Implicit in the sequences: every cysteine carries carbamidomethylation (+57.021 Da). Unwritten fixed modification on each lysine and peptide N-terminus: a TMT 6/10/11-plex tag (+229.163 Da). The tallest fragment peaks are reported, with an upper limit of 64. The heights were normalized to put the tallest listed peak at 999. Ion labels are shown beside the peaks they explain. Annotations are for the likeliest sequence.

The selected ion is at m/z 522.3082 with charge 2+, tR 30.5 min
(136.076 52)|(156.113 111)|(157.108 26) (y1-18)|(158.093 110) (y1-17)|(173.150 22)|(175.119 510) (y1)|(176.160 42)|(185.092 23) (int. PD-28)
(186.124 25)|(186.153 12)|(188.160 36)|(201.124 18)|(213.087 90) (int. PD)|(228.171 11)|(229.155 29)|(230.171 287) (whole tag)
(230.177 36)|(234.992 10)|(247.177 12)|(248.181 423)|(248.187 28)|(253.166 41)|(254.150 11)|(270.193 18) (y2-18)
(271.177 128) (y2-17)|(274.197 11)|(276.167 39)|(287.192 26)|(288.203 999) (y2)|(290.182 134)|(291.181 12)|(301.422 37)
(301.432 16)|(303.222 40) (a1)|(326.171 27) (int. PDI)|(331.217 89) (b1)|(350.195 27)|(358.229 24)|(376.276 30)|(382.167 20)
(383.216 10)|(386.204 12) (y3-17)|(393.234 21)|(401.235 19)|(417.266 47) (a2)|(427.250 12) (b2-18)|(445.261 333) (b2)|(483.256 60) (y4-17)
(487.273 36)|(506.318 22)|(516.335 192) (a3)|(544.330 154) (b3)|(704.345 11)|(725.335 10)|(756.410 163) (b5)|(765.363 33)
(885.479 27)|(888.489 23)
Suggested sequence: TNVPDIR (98%)
Calculated monoisotopic mass: 1042.5974 Da
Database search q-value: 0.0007
Protein: AMP deaminase 2 (Ampd2, Q9DBT5)
Position in protein: 779-785
Taxon: Mus musculus
Residues whose order the peaks leave open: P4-D5

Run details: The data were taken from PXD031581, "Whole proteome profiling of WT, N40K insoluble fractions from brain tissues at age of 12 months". The sample is from Mus musculus. Experimental condition: run type: fraction series; material: hippocampus; time: 12 months of age; extract: RIPA-insoluble fraction (8 M urea, 2% SDS); tmt mix: wild type and N40K transgenic; fraction: 34. The protein sample was treated with trypsin for digestion. The instrument in this experiment was Q Exactive HF; ions were fragmented by HCD.